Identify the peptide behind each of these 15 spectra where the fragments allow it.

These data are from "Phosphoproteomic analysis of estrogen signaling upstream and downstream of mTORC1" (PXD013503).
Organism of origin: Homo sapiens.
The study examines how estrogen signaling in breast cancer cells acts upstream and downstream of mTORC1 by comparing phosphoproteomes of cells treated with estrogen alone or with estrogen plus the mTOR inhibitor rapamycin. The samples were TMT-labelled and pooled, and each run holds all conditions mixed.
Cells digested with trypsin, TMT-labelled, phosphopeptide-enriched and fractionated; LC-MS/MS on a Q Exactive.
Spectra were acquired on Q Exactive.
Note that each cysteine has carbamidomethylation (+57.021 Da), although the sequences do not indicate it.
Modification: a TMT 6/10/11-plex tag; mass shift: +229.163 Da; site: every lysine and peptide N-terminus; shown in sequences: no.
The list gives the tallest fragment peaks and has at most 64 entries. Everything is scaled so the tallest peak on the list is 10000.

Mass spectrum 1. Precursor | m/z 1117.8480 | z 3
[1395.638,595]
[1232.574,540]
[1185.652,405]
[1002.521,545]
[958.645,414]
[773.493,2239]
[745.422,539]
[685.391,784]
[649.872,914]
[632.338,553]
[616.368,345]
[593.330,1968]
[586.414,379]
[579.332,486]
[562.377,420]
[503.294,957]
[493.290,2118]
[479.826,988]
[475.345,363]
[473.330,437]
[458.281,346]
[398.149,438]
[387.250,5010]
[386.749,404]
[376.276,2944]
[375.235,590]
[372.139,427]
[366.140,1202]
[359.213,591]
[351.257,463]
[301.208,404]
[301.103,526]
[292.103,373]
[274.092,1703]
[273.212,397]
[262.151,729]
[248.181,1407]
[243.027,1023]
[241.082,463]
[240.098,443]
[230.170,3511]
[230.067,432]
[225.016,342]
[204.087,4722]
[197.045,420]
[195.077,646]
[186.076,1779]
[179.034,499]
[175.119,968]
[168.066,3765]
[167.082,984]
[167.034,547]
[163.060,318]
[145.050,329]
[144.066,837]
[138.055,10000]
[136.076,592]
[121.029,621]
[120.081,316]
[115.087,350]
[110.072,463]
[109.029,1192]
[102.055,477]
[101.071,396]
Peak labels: [(101.071, "Q immonium"), (102.055, "E immonium"), (136.076, "Y immonium"), (175.119, "y_1"), (230.170, "tag ion"), (262.151, "y_2"), (273.212, "a_1"), (301.208, "b_1"), (375.235, "y_3"), (387.250, "b_3(2+)"), (493.290, "b_5(2+)"), (503.294, "y_4"), (593.330, "b_7(2+)"), (632.338, "y_5"), (649.872, "b_8(2+)"), (685.391, "b_9(2+)"), (745.422, "y_6"), (773.493, "b_3"), (1002.521, "y_8"), (1185.652, "b_7"), (1232.574, "y_10"), (1395.638, "y_11")]
Peptide call: AKDPDAELACS(+79.97)MQYDDQELEQLSR as its M+1 isotope
Est. probability: 90%
Competing matches: AKDPDAELACSMQY(+79.97)DDQELEQLSR as its M+1 isotope (confidence 10%)

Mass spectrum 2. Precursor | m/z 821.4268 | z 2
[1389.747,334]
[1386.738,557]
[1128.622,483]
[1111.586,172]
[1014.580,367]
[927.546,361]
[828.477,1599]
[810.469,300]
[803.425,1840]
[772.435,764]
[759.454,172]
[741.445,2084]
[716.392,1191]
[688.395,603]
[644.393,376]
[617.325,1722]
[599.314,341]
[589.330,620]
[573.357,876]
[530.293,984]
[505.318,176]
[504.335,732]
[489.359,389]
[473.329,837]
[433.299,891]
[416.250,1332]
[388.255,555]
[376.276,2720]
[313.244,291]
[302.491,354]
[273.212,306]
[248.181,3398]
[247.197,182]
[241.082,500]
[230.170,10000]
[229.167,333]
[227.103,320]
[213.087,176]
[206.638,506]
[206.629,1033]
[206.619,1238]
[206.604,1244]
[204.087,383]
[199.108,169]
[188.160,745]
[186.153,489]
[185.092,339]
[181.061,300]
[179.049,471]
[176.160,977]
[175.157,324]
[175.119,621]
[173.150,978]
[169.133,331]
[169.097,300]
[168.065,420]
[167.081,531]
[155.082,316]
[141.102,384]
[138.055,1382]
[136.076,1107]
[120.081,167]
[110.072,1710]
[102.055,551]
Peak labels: [(230.170, "tag ion"), (376.276, "y_1"), (388.255, "a_1"), (416.250, "b_1"), (433.299, "y_2"), (504.335, "y_3"), (530.293, "b_2"), (573.357, "y_4-98"), (589.330, "a_3"), (599.314, "b_3-18"), (617.325, "b_3"), (644.393, "y_5-98"), (688.395, "a_4"), (716.392, "b_4"), (741.445, "y_6-98"), (772.435, "parent-98(2+)"), (803.425, "b_5"), (828.477, "y_7-98"), (927.546, "y_8-98"), (1014.580, "y_9-98"), (1128.622, "y_10-98")]
Peptide call: WNSVSPAS(+79.97)AGK
Est. probability: 99%

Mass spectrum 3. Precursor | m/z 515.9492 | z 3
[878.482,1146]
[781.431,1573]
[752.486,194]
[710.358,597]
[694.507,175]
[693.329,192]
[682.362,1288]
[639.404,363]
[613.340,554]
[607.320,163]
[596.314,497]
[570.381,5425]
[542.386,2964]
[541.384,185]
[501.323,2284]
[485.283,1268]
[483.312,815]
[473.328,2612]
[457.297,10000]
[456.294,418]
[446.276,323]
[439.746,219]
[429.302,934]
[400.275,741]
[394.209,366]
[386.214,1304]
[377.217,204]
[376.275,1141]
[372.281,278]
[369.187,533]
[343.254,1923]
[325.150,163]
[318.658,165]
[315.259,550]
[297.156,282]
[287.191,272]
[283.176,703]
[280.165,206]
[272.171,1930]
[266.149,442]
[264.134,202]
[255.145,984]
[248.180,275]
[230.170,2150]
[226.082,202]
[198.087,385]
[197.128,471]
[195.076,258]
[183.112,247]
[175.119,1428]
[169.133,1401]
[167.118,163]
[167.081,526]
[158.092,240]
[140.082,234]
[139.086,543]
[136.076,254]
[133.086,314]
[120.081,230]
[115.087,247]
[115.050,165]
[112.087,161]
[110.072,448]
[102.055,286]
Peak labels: [(112.087, "R-17 immonium"), (158.092, "y_1-17"), (169.133, "PV-28 internal"), (175.119, "y_1"), (197.128, "PV internal"), (230.170, "tag ion"), (255.145, "y_2-17"), (272.171, "y_2"), (315.259, "a_1"), (343.254, "b_1"), (369.187, "y_3-17"), (386.214, "y_3"), (429.302, "a_2"), (439.746, "y_8-98(2+)"), (457.297, "b_2"), (485.283, "y_4"), (542.386, "a_3"), (570.381, "b_3"), (596.314, "y_5-17"), (613.340, "y_5"), (682.362, "y_6-98"), (781.431, "y_7-98"), (878.482, "y_8-98")]
Peptide call: LNIPVS(+79.97)QVNPR
Est. probability: 99%

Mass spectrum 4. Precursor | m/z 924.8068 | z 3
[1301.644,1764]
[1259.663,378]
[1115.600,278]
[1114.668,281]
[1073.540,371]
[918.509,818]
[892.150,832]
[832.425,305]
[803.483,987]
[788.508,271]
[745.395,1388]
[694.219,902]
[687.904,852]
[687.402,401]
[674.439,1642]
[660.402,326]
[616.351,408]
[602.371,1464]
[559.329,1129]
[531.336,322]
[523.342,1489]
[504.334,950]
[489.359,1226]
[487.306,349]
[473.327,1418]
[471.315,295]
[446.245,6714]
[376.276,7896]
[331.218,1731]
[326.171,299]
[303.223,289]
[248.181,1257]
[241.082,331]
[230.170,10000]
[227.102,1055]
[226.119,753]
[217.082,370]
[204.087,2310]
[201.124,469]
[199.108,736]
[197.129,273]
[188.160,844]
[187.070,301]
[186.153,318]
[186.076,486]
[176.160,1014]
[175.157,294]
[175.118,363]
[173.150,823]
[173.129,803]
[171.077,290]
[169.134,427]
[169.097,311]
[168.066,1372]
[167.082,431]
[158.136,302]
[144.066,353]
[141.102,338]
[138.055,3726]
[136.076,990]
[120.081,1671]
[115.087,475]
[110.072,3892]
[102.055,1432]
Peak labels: [(102.055, "E immonium"), (230.170, "tag ion"), (303.223, "a_1"), (331.218, "b_1"), (376.276, "y_1"), (446.245, "b_2"), (487.306, "y_2-17"), (504.334, "y_2"), (531.336, "a_3"), (559.329, "b_3"), (616.351, "b_4"), (674.439, "y_4"), (687.402, "y_10(2+)"), (745.395, "b_5"), (803.483, "y_5"), (832.425, "b_6"), (892.150, "parent-98(3+)"), (918.509, "y_6"), (1073.540, "b_9-98"), (1301.644, "b_11-98")]
Peptide call: TDLGEST(+79.97)ASLDSIVRDEGIQK
Est. probability: 50%
Competing matches: TDLGESTAS(+79.97)LDSIVRDEGIQK (confidence 35%); TDLGES(+79.97)TASLDSIVRDEGIQK (confidence 10%)

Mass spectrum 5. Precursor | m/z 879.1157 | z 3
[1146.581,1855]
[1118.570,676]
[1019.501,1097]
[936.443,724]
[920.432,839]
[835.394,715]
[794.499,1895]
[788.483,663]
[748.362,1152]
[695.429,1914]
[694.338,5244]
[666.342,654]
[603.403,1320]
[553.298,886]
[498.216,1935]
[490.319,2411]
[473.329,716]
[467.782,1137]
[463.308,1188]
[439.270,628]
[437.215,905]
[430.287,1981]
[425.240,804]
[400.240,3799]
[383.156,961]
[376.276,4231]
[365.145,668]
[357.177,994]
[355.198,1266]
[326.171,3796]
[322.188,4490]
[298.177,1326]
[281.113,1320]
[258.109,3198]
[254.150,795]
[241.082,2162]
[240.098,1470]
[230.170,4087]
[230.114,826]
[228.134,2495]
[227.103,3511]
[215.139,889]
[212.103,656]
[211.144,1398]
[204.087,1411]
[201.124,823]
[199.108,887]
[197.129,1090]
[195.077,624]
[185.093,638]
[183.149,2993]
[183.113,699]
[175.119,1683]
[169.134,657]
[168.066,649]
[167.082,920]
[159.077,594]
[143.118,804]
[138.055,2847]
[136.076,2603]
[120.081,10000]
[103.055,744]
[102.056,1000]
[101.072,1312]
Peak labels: no ion series assigned
Peptide call: unassigned

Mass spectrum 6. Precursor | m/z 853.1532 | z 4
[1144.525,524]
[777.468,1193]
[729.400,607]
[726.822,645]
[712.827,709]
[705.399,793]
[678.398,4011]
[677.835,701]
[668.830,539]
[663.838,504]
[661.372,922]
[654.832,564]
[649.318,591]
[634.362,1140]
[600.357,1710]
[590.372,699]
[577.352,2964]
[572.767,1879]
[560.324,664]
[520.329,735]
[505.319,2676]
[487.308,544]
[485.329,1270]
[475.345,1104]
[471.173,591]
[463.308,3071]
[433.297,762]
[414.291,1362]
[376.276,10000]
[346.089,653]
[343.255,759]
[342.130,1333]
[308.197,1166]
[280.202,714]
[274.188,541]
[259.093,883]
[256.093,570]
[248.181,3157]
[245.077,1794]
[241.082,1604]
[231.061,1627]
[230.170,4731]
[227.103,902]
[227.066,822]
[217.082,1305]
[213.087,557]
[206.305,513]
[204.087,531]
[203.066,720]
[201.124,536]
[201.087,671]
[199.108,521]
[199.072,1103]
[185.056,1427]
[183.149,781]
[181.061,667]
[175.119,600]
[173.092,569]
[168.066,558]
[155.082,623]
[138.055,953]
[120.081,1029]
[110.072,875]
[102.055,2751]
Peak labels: no ion series assigned
Peptide call: unidentified

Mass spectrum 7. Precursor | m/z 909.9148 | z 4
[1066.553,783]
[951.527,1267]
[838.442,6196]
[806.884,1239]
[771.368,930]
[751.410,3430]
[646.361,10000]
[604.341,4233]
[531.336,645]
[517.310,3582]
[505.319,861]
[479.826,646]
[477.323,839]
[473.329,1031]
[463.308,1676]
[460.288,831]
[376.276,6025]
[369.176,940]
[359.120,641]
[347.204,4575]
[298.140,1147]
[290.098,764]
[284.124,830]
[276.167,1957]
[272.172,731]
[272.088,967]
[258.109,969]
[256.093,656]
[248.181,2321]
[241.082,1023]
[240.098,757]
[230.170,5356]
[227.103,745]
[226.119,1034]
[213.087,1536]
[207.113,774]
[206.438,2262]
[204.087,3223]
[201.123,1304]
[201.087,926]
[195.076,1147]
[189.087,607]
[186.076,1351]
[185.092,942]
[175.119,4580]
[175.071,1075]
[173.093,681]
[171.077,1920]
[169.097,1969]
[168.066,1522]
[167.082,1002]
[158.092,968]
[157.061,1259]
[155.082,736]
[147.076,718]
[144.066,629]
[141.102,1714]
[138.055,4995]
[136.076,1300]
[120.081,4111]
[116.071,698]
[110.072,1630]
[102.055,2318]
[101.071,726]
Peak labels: no ion series assigned
Peptide call: no confident match

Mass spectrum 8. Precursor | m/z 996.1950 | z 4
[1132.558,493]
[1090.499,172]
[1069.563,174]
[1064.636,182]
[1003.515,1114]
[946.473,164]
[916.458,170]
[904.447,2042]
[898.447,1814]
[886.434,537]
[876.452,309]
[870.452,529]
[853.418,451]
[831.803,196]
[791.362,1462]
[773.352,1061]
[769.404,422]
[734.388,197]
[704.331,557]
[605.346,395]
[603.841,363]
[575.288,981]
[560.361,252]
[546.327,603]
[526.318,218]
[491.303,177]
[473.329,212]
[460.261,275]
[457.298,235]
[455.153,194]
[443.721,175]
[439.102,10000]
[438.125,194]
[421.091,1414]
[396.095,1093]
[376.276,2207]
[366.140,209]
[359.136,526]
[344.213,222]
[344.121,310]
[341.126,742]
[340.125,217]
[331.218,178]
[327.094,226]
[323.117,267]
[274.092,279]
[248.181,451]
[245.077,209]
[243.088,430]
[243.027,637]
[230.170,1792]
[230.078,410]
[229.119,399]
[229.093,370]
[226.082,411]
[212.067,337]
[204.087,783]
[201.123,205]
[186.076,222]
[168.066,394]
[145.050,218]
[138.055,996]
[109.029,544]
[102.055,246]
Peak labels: no ion series assigned
Peptide call: unknown

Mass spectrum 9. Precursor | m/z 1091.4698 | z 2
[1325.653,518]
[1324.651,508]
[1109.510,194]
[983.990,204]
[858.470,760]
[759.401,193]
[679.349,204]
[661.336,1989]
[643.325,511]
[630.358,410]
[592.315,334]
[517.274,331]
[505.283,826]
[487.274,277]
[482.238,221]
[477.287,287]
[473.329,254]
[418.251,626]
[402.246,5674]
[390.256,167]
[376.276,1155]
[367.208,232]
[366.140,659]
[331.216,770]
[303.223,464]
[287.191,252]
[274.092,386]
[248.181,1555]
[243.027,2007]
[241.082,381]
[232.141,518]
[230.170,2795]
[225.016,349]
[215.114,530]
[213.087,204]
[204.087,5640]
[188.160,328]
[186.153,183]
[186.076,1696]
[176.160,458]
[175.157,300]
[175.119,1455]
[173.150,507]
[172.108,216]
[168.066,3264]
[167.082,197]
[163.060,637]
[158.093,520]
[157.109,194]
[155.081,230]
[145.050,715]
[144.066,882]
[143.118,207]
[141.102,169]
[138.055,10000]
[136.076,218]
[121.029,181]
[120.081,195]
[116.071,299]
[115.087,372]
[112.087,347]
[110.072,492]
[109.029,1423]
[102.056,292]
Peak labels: no ion series assigned
Peptide call: unassigned

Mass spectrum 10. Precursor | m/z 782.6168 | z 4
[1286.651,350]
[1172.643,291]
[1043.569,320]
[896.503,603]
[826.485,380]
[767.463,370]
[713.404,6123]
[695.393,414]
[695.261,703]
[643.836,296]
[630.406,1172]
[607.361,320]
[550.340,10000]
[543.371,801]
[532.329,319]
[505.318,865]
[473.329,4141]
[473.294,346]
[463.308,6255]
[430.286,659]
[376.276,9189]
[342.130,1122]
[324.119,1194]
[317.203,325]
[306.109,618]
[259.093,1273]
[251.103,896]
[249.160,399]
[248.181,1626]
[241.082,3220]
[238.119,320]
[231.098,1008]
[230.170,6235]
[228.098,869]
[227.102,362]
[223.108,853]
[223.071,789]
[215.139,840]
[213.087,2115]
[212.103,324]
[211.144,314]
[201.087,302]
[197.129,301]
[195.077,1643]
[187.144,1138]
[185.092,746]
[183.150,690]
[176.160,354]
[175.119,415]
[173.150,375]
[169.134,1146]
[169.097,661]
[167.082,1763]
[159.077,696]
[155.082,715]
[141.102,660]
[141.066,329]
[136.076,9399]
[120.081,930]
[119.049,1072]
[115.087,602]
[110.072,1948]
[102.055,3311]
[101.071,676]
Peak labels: no ion series assigned
Peptide call: not identified

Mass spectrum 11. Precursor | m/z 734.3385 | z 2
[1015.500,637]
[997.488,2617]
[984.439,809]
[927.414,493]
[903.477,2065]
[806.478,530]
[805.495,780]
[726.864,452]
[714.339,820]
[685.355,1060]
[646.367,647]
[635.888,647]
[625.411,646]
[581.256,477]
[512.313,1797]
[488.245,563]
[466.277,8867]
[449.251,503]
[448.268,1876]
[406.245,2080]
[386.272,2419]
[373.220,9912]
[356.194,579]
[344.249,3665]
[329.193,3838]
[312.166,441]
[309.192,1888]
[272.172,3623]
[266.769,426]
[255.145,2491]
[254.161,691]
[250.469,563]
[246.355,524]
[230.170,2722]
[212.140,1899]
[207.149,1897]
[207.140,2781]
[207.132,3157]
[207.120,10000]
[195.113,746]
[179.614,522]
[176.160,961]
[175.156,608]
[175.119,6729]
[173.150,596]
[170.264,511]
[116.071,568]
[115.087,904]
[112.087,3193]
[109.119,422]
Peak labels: [(112.087, "R-17 immonium"), (175.119, "y_1"), (230.170, "tag ion"), (254.161, "y_2-18"), (255.145, "y_2-17"), (272.172, "y_2"), (356.194, "y_3-17"), (373.220, "y_3"), (386.272, "b_1"), (488.245, "y_4"), (512.313, "b_3-98"), (685.355, "parent-98(2+)"), (714.339, "y_6"), (927.414, "y_9-98"), (984.439, "y_10-98"), (997.488, "b_8-98")]
Peptide call: RGS(+79.97)GSPEDTPR
Est. probability: 45%
Competing matches: RGSGS(+79.97)PEDTPR (confidence 45%)

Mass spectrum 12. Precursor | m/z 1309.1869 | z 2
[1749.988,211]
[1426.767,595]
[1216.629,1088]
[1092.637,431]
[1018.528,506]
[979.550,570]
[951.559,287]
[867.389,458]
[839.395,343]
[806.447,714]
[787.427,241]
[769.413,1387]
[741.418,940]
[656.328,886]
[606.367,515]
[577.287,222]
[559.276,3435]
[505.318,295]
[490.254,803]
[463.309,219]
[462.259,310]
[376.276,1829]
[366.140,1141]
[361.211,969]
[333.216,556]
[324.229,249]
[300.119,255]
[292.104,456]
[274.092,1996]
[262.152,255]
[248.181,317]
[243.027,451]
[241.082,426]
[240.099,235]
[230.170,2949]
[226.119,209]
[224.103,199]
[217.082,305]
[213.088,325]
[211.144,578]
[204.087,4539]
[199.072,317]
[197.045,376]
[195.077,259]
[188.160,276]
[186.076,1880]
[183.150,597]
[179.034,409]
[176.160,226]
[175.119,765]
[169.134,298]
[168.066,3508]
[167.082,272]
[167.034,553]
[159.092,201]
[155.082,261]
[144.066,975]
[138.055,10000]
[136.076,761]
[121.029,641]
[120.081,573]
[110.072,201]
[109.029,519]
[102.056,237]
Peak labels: [(102.056, "E immonium"), (230.170, "tag ion"), (324.229, "IPI internal"), (333.216, "a_1"), (361.211, "b_1"), (376.276, "y_1"), (462.259, "a_2"), (490.254, "b_2"), (505.318, "y_2"), (559.276, "b_3-98"), (606.367, "y_3"), (656.328, "b_4-98"), (769.413, "b_5-98"), (806.447, "y_5"), (839.395, "a_5"), (867.389, "b_5"), (979.550, "b_7-98"), (1018.528, "y_7"), (1092.637, "b_8-98"), (1216.629, "y_9"), (1426.767, "y_11"), (1749.988, "y_14")]
Peptide call: MES(+79.97)PIPILPLPTPDAETEK as its M+1 isotope
Est. probability: 99%

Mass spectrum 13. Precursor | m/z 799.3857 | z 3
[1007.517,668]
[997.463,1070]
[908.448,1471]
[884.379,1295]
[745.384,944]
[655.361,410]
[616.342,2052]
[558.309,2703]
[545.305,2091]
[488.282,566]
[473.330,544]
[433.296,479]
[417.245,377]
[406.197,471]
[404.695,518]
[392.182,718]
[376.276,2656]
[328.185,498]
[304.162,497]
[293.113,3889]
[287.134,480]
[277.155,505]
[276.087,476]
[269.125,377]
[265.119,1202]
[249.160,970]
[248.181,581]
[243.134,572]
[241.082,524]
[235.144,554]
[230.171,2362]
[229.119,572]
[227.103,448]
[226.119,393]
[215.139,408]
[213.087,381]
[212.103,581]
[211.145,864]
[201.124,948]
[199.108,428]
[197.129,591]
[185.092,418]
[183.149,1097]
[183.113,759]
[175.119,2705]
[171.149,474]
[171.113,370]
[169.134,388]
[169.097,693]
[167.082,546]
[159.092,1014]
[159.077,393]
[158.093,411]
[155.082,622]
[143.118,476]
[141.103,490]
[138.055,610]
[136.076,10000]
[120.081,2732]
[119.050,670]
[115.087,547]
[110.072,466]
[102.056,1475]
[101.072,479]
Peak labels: no ion series assigned
Peptide call: no confident match

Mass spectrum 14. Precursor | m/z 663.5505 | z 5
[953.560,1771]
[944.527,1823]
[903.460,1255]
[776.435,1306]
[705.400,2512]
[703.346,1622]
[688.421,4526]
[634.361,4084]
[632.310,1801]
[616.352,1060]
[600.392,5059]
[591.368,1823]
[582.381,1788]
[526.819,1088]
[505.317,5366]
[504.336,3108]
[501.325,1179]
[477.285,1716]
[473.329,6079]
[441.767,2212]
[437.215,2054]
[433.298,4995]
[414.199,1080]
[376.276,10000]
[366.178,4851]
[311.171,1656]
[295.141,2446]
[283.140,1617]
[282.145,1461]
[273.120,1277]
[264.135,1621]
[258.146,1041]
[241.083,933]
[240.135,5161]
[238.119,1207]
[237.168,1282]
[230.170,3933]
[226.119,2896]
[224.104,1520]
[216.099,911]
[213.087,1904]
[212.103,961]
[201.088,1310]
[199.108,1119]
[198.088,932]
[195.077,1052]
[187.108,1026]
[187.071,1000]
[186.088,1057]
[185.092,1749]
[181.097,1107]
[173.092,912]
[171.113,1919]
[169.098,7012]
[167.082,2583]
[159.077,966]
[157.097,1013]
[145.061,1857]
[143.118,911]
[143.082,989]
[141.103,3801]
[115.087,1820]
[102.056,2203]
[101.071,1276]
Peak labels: no ion series assigned
Peptide call: unassigned

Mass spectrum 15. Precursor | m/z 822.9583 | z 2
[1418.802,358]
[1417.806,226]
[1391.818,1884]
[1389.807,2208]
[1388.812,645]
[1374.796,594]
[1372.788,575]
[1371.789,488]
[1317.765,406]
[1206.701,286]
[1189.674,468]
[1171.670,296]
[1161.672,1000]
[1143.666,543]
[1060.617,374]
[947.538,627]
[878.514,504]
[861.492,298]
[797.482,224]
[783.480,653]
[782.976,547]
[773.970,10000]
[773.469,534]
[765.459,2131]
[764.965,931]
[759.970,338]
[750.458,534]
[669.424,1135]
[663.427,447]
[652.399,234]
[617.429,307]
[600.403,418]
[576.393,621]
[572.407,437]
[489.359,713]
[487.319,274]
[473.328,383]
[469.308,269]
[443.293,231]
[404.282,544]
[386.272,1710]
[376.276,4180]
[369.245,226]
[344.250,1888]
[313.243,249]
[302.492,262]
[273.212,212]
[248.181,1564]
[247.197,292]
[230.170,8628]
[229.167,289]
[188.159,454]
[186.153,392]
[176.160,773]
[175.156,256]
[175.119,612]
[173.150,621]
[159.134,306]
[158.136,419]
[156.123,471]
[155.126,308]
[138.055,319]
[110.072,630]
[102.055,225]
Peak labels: [(230.170, "tag ion"), (376.276, "y_1"), (386.272, "b_1"), (469.308, "b_2-18"), (487.319, "b_2"), (489.359, "y_2"), (572.407, "a_3"), (576.393, "y_3"), (600.403, "b_3"), (663.427, "y_4"), (669.424, "b_4-98"), (750.458, "y_5"), (773.970, "parent-98(2+)"), (797.482, "b_5-98"), (861.492, "y_6-17"), (878.514, "y_6"), (947.538, "y_7-98"), (1060.617, "y_8-98"), (1161.672, "y_9-98"), (1171.670, "b_9-98")]
Peptide call: RTIS(+79.97)QSSSLK
Est. probability: 99%